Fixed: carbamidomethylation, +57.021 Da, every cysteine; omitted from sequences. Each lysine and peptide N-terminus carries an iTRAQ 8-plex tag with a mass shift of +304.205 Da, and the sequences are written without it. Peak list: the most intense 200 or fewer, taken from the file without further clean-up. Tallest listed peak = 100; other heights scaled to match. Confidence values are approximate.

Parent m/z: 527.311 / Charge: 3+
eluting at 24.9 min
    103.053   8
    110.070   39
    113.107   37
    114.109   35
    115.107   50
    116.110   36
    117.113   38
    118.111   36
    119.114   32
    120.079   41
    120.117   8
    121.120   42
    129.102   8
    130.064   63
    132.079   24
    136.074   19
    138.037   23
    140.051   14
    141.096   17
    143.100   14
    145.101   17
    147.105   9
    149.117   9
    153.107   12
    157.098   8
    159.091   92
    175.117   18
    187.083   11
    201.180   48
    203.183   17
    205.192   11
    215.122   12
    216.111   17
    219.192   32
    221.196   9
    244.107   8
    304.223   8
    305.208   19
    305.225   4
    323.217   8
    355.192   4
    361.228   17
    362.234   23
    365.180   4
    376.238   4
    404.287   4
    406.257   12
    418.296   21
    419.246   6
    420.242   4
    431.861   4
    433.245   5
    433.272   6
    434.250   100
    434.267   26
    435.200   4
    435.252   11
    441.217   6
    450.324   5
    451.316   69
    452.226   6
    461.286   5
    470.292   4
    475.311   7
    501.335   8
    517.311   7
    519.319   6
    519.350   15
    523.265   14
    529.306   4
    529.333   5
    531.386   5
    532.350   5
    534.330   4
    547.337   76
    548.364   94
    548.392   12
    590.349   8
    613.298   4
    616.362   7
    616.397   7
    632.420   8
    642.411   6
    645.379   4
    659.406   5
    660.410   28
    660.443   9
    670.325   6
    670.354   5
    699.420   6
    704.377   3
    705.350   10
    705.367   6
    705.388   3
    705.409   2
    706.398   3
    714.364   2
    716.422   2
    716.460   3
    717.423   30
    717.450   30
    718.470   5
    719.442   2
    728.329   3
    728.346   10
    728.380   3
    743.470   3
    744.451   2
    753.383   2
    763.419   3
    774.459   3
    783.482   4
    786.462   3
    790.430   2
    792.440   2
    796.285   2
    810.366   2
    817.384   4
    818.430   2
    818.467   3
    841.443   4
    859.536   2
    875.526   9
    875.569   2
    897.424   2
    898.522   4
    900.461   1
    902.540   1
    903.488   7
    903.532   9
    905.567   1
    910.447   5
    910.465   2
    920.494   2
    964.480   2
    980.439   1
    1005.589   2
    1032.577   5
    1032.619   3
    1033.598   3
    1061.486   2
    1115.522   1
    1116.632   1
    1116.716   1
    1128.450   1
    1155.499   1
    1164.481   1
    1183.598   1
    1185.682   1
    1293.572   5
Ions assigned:
  113.107 reporter ion
  114.109 reporter ion
  115.107 reporter ion
  116.110 reporter ion
  117.113 reporter ion
  118.111 reporter ion
  119.114 reporter ion
  120.117 reporter ion
  121.120 reporter ion
  159.091 immonium W
  406.257 a1
  434.250 b1
  435.252 b1 M+1
  451.316 y1
  517.311 y6²⁺
  519.350 a2
  529.333 b2-H2O
  547.337 b2
  548.364 y2
  632.420 a3
  642.411 b3-H2O
  659.406 y3-H2O
  660.410 b3
  699.420 b4-H2O
  717.450 b4
  875.526 a5
  903.488 y5-NH3
  903.532 b5
  920.494 y5
  1032.577 b6
  1033.598 y6
Possible identities: {"ELLGWEPK": "firm, 98%"}
PTMs: only the fixed ones
Cleavages seen: 7 of 7

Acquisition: The sample is from Arachis hypogaea. Experimental condition: run type: fraction series; material: shell; extract: high-pH reversed-phase peptide fraction; itraq channels: mixed treatment conditions. Proteins were proteolysed with trypsin. Instrument used: TripleTOF 5600.